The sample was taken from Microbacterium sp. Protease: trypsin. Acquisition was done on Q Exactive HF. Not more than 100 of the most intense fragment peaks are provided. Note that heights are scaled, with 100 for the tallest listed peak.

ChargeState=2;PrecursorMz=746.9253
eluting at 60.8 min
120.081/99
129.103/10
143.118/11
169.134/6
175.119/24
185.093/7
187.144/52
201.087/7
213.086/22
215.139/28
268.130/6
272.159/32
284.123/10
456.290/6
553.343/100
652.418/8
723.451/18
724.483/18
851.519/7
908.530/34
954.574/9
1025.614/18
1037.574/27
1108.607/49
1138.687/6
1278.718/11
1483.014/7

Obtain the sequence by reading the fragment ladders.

Charge 2+ and m/z 746.9253 put the neutral mass of the precursor at 1491.836 Da.

Beginning at water plus a proton (19.018), read the y ions from the C-terminus:
y1 175.119: +156.101 = R
y(n) 553.343: +378.224 = a gap, not read here
y(n) 652.418: +99.075 = V
y(n) 723.451: +71.033 = A
y(n) 851.519: +128.068 = Q
y(n) 908.530: +57.011 = G
y(n) 1108.607: +200.077 = a gap, perhaps A + E
y(n) 1278.718: +170.111 = a gap, perhaps A + V, or G + L/I
Step from the last y ion to MH+: 214.13 = a gap, perhaps L/I + T

Reading the b ions from the N-terminus, with a proton (1.007) as the start:
b2 215.139: +214.132 = a gap, perhaps L/I + T
b3 272.159: +57.020 = G
b5 456.290: +184.131 = a gap, perhaps A + L/I
b(n) 1037.574: +581.284 = a gap, not read here

Between the cleavages of b 272.159 and y 1108.607, by the precursor mass: 113.08 = L/I
Between the cleavages of b 456.290 and y 1108.607, by the precursor mass: 71.05 = A
Between the cleavages of b 456.290 and y 908.530, by the precursor mass: 129.03 = E
Between the cleavages of b 1037.574 and y 553.343, by the precursor mass: 97.07 = P
Between the cleavages of b 1037.574 and y 175.119, by the precursor mass: 281.16 = a gap, not read here

From these steps alone: {214.132}GLAEGQAVP{281.16}R. L is written for L/I.

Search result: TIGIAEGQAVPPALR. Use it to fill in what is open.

TI accounts for the 214.132 gap (calc. 214.132).
PAL accounts for the 281.16 gap (calc. 281.174).
Total: 1491.841 Da calculated, 1491.836 Da from the precursor.

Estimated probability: 99%
Fragment annotation: 175.119 [y1], 187.144 [a2], 201.087 [AE internal], 215.139 [b2], 272.159 [b3], 456.290 [b5], 553.343 [y5], 652.418 [y6], 723.451 [y7], 851.519 [y8], 908.530 [y9], 1037.574 [b11], 1108.607 [y11], 1278.718 [y13]